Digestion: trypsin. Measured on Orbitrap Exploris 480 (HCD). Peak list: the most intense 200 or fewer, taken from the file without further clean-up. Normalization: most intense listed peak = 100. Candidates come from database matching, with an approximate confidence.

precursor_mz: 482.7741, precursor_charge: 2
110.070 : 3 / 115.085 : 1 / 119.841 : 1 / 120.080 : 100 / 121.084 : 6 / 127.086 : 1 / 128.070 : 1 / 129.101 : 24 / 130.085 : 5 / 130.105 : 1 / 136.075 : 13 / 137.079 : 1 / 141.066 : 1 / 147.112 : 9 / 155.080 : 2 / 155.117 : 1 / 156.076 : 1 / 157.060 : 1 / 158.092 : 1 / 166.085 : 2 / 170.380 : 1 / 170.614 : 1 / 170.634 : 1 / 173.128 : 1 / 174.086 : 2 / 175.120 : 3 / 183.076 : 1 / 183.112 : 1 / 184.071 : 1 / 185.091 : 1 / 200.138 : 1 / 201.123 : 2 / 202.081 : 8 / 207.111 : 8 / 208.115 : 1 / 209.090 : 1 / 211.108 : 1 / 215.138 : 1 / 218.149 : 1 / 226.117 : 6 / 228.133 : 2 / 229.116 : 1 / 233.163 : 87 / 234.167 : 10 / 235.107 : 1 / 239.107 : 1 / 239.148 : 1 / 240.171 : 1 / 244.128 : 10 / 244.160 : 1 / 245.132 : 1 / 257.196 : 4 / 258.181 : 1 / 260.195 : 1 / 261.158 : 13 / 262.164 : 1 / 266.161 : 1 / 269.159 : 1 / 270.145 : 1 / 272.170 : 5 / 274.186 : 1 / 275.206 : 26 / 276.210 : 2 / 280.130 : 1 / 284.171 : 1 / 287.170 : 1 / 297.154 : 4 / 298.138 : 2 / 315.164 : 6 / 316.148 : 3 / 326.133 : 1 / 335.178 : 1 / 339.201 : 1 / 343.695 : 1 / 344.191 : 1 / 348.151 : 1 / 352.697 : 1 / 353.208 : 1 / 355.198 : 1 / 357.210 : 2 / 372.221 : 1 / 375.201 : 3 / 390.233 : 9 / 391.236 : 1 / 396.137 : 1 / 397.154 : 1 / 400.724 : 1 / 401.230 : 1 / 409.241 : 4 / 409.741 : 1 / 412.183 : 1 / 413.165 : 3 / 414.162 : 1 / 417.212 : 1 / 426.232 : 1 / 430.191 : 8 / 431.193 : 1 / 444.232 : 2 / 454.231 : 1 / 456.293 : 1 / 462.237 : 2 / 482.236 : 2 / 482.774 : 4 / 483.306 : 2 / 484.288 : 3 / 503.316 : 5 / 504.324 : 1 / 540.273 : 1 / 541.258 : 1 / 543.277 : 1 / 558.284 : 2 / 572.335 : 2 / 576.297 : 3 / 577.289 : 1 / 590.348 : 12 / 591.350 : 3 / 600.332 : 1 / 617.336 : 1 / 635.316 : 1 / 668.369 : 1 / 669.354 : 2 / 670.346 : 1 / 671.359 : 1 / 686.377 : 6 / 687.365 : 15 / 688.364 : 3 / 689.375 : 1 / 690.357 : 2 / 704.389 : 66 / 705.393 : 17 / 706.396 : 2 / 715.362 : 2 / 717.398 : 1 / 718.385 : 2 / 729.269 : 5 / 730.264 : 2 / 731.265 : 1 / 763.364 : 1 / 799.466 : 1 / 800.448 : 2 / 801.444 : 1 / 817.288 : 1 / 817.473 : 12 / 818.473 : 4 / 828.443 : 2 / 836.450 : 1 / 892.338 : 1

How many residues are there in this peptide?
The peptide has 8 residues.

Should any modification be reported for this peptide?
No, none.

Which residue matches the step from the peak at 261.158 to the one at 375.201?
With a residue mass of 114.043, asparagine (N) matches the gap of 114.043.

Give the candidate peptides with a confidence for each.
FINSLDKK - 0.99

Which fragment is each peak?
[(120.080, "Imm-F"), (233.163, "a2"), (704.389, "y6"), (275.206, "y2"), (129.101, "y1-H2O"), (705.393, "y6 M+1"), (687.365, "y6-NH3"), (261.158, "b2"), (590.348, "y5"), (817.473, "y7"), (234.167, "a2 M+1"), (244.128, "DK internal"), (390.233, "y3"), (147.112, "y1"), (202.081, "NS internal"), (430.191, "NSLD internal"), (315.164, "INS internal"), (686.377, "y6-H2O"), (121.084, "Imm-F M+1"), (130.085, "y1-NH3"), (503.316, "y4"), (818.473, "y7 M+1"), (257.196, "y2-H2O"), (297.154, "INS-H2O internal"), (409.241, "y7^2"), (482.774, "precursor^2"), (591.350, "y5 M+1"), (688.364, "y6-NH3 M+1"), (316.148, "SLD internal"), (375.201, "b3"), (228.133, "IN internal"), (357.210, "LDK internal"), (276.210, "y2 M+1"), (201.123, "SL internal"), (298.138, "SLD-H2O internal"), (174.086, "NS-CO internal"), (706.396, "y6 M+2"), (558.284, "b5-NH3"), (572.335, "y5-H2O"), (800.448, "y7-NH3"), (462.237, "b4"), (258.181, "y2-NH3"), (372.221, "y3-H2O"), (431.193, "NSLD internal M+1"), (352.697, "y6^2"), (391.236, "y3 M+1"), (799.466, "y7-H2O"), (130.105, "y1-H2O M+1"), (184.071, "NS-H2O internal"), (183.112, "SL-H2O internal"), (504.324, "y4 M+1"), (173.128, "SL-CO internal"), (229.116, "LD internal"), (409.741, "y7^2 M+1"), (801.444, "y7-NH3 M+1"), (262.164, "b2 M+1"), (245.132, "DK internal M+1"), (200.138, "IN-CO internal"), (343.695, "y6-H2O^2")]

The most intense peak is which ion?
m/z 120.080 corresponds to Imm-F, i.e. the immonium ion of phenylalanine.

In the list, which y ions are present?
y1, y2, y3, y4, y5, y6 and y7.

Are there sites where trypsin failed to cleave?
Yes; the enzyme missed 1, after K7.